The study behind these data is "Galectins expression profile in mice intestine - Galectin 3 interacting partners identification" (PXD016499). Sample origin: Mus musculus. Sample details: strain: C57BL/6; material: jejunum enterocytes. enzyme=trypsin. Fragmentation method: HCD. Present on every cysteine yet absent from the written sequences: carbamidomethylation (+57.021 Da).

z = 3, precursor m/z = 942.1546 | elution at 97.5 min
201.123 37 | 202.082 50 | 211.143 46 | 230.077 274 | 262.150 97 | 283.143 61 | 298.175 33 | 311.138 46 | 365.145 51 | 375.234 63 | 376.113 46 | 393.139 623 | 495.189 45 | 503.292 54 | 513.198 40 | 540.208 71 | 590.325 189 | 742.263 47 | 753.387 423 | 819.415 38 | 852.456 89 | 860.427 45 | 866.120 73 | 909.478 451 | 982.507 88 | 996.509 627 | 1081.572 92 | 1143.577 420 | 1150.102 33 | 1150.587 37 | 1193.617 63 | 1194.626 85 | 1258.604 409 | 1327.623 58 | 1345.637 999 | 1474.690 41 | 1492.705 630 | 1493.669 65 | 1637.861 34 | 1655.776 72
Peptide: EVPISN(deam)GSGFVVASDGLIVTNAHVVADR
Certainty: tentative
Other contenders: none in contention
Peak annotations: b14 1345.637, y10 1081.572, y9 982.507, y26(3+) 866.120, y24(2+) 1193.617, GSG internal 202.082, a2 201.123, y16 1637.861, a3 298.175, y23(2+) 1150.102